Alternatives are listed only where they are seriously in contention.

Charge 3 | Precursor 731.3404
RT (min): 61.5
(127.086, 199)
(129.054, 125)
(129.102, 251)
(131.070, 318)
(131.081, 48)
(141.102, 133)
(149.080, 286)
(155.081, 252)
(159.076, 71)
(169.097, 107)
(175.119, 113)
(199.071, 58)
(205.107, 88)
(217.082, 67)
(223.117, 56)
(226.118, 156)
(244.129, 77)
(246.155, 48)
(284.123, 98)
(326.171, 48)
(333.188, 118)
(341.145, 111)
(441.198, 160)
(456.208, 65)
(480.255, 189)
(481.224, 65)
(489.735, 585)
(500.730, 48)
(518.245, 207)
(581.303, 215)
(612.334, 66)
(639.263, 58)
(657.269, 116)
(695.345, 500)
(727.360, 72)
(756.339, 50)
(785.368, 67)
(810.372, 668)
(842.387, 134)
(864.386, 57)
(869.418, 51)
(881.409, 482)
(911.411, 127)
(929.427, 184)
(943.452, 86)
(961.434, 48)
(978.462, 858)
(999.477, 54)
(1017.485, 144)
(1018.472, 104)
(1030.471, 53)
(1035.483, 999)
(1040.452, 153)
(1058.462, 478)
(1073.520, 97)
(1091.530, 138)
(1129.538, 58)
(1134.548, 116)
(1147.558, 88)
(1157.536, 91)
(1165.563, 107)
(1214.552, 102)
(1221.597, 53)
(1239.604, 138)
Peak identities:
- 175.119: y1 +R
- 246.155: y2 +A
- 333.188: y3 +S
- 480.255: y4 +F
- 581.303: y5 +T
- 695.345: y6 +N
- 810.372: y7 +D
- 881.409: y8 +A
- 978.462: y9 +P
- 489.735: y9++
- 1035.483: y10 +G
- 518.245: y10++
- 1134.548: y11 +V
- 159.076: b2 +GT
- 612.334: b6
- 727.360: b7 +D
- 842.387: b8 +D
- 929.427: b9 +S
- 1058.462: b10 +E
- 1157.536: b11 +V
- 1214.552: b12 +G
- 864.386: y8-NH3
- 961.434: y9-NH3
- 481.224: y9-NH3++
- 911.411: b9-H2O
- 456.208: b9-H2O++
- 1040.452: b10-H2O
- 131.081: a2
- 1030.471: a10
- 1129.538: a11
- 127.086: internal GP-CO
- 141.102: internal PA-CO
- 155.081: internal GP
- 169.097: internal PA
- 199.071: internal TD-H2O
- 217.082: internal TD
- 226.118: internal GPA
- 244.129: internal DK
- 284.123: internal PAD
- 326.171: internal PLD
- 341.145: internal GPAD
- 441.198: internal PLDD
- 657.269: internal PLDDSE
Top candidate: GTDKPLDDSEVGPADNTFSAR
How sure: very strong
Mods: none | Molecular formula: C91H142N26O37 | Calculated mass: 2191.0029 Da | Error: -1.6 ppm | Intensity explained: 78% | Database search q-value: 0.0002

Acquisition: The sample under study is from Marchantia polymorpha. Proteins were subjected to digestion with trypsin. Measured on Orbitrap Exploris 480 (HCD).